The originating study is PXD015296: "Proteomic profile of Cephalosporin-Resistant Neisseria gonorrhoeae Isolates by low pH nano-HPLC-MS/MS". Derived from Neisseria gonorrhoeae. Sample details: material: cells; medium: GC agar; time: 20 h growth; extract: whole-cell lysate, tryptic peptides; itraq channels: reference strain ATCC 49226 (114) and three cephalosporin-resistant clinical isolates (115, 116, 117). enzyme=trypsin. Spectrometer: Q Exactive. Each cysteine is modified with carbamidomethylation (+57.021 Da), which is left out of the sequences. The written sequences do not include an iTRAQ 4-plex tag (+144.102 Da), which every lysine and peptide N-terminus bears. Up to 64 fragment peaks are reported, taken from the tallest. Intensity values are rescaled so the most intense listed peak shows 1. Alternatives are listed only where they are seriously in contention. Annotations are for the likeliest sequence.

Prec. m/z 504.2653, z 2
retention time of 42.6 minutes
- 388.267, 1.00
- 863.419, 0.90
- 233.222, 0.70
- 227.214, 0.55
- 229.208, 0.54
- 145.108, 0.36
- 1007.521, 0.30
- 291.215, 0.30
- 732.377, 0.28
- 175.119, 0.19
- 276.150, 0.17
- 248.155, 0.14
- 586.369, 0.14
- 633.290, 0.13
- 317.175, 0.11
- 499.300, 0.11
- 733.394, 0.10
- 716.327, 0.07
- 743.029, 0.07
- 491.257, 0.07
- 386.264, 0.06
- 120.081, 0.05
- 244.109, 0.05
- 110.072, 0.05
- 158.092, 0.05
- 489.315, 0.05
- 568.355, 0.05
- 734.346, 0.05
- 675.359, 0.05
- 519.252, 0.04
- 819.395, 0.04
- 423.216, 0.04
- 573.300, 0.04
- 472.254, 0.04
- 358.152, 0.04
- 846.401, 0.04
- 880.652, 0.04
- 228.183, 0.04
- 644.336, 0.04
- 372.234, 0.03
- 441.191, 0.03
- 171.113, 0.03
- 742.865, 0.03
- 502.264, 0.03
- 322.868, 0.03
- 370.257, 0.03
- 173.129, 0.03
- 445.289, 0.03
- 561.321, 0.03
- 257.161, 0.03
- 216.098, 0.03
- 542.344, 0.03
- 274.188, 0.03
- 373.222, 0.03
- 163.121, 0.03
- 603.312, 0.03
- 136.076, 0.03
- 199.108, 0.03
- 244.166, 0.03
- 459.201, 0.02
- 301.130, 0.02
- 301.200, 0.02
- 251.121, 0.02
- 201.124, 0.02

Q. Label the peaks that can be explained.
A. 145.108 [whole tag], 158.092 [y1-NH3], 175.119 [y1], 248.155 [a1], 257.161 [y2-NH3], 274.188 [y2], 276.150 [b1], 472.254 [y4-NH3], 491.257 [a3], 519.252 [b3], 633.290 [b4], 675.359 [y5], 716.327 [b5-H2O], 732.377 [y6], 734.346 [b5], 1007.521 [prec]

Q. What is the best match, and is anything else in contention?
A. MGWNTVR
P(correct): 0.99

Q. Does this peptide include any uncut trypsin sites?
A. No missed cleavages.

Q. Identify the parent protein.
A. Imidazole glycerol phosphate synthase subunit HisH (hisH, Q5FA21), residues 130 to 136.